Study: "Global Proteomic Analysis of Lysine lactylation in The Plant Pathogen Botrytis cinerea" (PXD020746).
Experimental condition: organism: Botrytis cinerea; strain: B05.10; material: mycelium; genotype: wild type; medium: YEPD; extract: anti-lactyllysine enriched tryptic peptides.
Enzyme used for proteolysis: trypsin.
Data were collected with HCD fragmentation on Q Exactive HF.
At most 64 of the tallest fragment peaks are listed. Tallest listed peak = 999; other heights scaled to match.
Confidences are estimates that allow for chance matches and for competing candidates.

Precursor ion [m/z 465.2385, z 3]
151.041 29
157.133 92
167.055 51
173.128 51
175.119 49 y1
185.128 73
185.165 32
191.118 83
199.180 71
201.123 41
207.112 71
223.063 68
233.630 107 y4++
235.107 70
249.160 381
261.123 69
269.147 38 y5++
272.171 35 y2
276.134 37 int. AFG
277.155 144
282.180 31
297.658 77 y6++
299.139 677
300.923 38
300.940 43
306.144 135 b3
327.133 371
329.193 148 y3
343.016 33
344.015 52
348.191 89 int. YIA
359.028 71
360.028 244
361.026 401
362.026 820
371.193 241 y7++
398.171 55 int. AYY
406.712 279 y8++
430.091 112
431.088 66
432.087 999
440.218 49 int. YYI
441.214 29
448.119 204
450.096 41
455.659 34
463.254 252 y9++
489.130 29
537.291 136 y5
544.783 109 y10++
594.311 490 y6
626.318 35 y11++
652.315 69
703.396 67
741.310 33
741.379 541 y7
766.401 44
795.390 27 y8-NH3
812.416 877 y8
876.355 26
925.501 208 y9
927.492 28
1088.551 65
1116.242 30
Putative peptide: AAYYIAFGAHGPR
Match confidence: 0.99
PTMs: none
Elemental formula: C66H92N18O16
Calculated monoisotopic mass: 1392.6939 Da
Explained intensity: 40%
Backbone bonds with an ion: 11 of 12
Measured neutral mass: 1392.694 Da